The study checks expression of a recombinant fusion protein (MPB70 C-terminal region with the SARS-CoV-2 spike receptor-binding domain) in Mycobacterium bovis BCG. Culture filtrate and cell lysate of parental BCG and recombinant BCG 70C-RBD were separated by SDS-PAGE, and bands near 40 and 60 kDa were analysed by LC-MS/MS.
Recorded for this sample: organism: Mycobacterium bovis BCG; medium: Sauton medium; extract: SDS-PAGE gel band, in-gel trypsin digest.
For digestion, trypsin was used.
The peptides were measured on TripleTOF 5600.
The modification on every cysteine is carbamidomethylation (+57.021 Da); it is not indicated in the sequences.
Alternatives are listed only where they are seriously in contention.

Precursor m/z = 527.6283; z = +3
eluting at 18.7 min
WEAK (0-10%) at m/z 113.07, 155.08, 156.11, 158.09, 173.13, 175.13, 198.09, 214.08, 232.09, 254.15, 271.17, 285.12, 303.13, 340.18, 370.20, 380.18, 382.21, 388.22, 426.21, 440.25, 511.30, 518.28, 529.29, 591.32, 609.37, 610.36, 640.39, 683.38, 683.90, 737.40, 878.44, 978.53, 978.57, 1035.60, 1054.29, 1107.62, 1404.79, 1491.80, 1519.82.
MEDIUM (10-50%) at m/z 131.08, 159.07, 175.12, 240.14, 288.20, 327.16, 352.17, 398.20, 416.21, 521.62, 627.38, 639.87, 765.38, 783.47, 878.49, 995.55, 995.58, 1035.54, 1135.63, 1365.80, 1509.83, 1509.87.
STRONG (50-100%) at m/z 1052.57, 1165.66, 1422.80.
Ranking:
- ASGSLLGPDRPIELR: secure
Modified residues: none; Formula: C68H117N21O22; Matched intensity: 69%; Cleavages seen: 12 of 14; Order not shown by the fragments: P11-E13
Explained peaks: y1 = 175.12, y2 = 288.20, y5 = 627.38, y6 = 783.47, y8 = 995.58, y9 = 1052.57, y10 = 1165.66, y11(2+) = 639.87, y12 = 1365.80, y13 = 1422.80, y14 = 1509.83, b2 = 159.07, b4 = 303.13, b5 = 416.21, b6 = 529.29, b8 = 683.38, y1-NH3 = 158.09, y2-NH3 = 271.17, y5-H2O = 609.37, y5-NH3 = 610.36, y8-NH3 = 978.53, y9-NH3 = 1035.54, y9-NH3(2+) = 518.28, y13-H2O = 1404.79, y14-H2O = 1491.80, b3-H2O = 198.09, b4-H2O = 285.12, b5-H2O = 398.20, b6-H2O = 511.30, a2 = 131.08, parent-H2O(3+) = 521.62, int. SGS-H2O = 214.08, int. SGS = 232.09